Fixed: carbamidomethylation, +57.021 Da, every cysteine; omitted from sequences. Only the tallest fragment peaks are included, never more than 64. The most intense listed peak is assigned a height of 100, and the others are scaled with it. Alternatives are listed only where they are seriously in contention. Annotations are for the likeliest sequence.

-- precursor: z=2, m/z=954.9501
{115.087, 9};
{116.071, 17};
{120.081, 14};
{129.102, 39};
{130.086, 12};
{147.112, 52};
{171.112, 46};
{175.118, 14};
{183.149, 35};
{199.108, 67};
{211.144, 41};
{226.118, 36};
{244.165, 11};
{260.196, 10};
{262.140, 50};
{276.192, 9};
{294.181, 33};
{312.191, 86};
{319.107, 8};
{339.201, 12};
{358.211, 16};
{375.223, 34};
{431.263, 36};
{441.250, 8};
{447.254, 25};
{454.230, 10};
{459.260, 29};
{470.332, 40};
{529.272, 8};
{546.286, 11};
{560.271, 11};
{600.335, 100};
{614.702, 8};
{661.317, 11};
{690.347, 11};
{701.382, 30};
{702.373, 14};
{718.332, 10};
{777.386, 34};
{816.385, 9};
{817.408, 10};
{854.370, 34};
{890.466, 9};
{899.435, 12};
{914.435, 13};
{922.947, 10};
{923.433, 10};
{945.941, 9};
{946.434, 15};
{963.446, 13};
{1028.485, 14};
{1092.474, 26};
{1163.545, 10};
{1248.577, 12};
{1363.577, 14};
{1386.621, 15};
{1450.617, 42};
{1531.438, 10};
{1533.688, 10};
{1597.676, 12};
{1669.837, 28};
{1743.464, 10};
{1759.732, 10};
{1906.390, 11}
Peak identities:
* 147.112 = y1 +K
* 262.140 = y2 +D
* 375.223 = y3 +L
* 600.335 = y5 +PQ
* 701.382 = y6 +T
* 963.446 = y8 +M[+15.9949]D
* 1092.474 = y9 +E
* 1248.577 = y11 +GV
* 1450.617 = y13 +SD
* 1597.676 = y14 +F
* 199.108 = b2 +TP
* 312.191 = b3 +L
* 459.260 = b4 +F
* 546.286 = b5 +S
* 661.317 = b6 +D
* 718.332 = b7 +G
* 817.408 = b8 +V
* 946.434 = b9 +E
* 129.102 = y1-H2O
* 130.086 = y1-NH3
* 1028.485 = y9-CH4SO
* 294.181 = b3-H2O
* 441.250 = b4-H2O
* 171.112 = a2
* 431.263 = a4
* 690.347 = a7
* 922.947 = precursor-CH4SO^2
* 945.941 = precursor-H2O^2
* 183.149 = int PL-CO
* 211.144 = int PL
* 226.118 = int PQ
* 339.201 = int PQL
* 358.211 = int PLF
* 454.230 = int PQLD
* 560.271 = int PLFSD
* 120.081 = Imm-F
ID: TPLFSDGVEM[+15.9949]DTPQLDK (firm, 99%)
PTMs: oxidation on M10; Theoretical neutral mass: 1907.8823 Da; Precursor mass error: +1.8 ppm; Bonds covered: 13 of 16; Protein: Probable E3 ubiquitin-protein ligase HERC1 (HERC1, Q15751); Observed mass: 1907.886 Da

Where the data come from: The sample under study is from Homo sapiens. Sample conditions: strain: primary erythroid progenitor (CFU-E) cells; material: whole cell lysate; clinical group: healthy donor; treatment: unstimulated, growth factor deprived; method: label-free LC-MS/MS, Q Exactive. Cleaved with trypsin. The experiment used HCD for fragmentation.